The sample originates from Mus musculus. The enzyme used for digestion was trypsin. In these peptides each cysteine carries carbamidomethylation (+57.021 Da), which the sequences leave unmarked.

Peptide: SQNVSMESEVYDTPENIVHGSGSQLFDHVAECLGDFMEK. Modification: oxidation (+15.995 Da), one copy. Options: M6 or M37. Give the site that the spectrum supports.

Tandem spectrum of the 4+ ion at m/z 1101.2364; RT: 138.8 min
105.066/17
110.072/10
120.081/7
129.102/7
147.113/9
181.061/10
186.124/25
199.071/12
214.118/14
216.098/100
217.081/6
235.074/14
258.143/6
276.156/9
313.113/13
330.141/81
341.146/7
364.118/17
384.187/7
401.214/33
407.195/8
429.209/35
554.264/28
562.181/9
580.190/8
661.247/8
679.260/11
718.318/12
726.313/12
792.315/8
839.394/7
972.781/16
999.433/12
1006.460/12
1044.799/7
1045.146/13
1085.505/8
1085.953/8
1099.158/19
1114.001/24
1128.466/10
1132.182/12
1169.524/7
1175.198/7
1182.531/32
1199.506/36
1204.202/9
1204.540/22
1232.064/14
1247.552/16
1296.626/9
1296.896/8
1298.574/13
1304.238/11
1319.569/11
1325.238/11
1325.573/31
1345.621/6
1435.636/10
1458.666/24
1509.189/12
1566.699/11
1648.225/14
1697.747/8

Site = M6; peptide = SQNVSM[+15.9949]ESEVYDTPENIVHGSGSQLFDHVAECLGDFMEK. A modification at M6 accounts for y4 at 554.264, y21++ at 1182.531 and y10 at 1199.506, whereas one at M37 does not.

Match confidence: 99%
What each peak is:
  147.113 y1 +K
  276.156 y2 +E
  407.195 y3 +M
  554.264 y4 +F
  726.313 y6 +GD
  839.394 y7 +L
  999.433 y8 +C
  1128.466 y9 +E
  1199.506 y10 +A
  1298.574 y11 +V
  1435.636 y12 +H
  718.318 y12++
  1114.001 y20++
  1182.531 y21++ +H
  1232.064 y22++ +V
  1345.621 y24++ +NI
  1458.666 y26++ +PE
  972.781 y26+++
  1509.189 y27++ +T
  1006.460 y27+++
  1566.699 y28++ +D
  1044.799 y28+++
  1648.225 y29++ +Y
  1099.158 y29+++
  1132.182 y30+++ +V
  1175.198 y31+++ +E
  1204.202 y32+++ +S
  1325.238 y35+++ +SM[+15.9949]E
  216.098 b2 +SQ
  330.141 b3 +N
  429.209 b4 +V
  792.315 b7 +SM[+15.9949]E
  129.102 y1-H2O
  258.143 y2-H2O
  199.071 b2-NH3
  313.113 b3-NH3
  401.214 a4
  186.124 internal NV-CO
  214.118 internal NV
  217.081 internal ES
  235.074 internal SM[+15.9949]
  341.146 internal PEN
  364.118 internal SM[+15.9949]E
  110.072 imm(H)
  120.081 imm(F)
  1204.540 y32+++ iso1
  1325.573 y35+++ iso1